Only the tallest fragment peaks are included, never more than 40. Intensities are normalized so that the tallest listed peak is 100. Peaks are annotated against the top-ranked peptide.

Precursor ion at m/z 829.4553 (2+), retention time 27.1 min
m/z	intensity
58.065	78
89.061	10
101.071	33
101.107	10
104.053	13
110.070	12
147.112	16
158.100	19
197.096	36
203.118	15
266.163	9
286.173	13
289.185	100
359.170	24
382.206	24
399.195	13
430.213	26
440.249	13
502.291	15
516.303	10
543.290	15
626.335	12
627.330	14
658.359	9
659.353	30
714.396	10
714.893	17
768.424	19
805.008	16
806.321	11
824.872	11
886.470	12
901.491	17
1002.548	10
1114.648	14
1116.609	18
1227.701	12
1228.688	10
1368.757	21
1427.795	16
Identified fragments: 101.07 is imm Q; 101.11 is imm K; 104.05 is imm M; 110.07 is imm H; 147.11 is y1; 203.12 is a2; 266.16 is y2-H2O; 286.17 is internal AIT; 359.17 is b3; 399.20 is y3; 430.21 is b4; 543.29 is b5; 626.34 is b6-H2O; 659.35 is y5; 714.40 is y12²⁺; 714.89 is y12²⁺ iso1; 886.47 is b8; 901.49 is y7; 1228.69 is y10; 1427.80 is y12
Putative peptide: MVQAITLEIFLN[Deamidated]HK
Est. probability: 98%
Modified residues: deamidation on N12
Precursor mass error: +3.1 ppm
Share of listed intensity explained: 41%
Bond coverage: 9 of 13
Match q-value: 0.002
Precursor neutral mass: 1656.896 Da

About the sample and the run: Protein digestion was performed with trypsin. Tandem mass spectra were obtained by CID.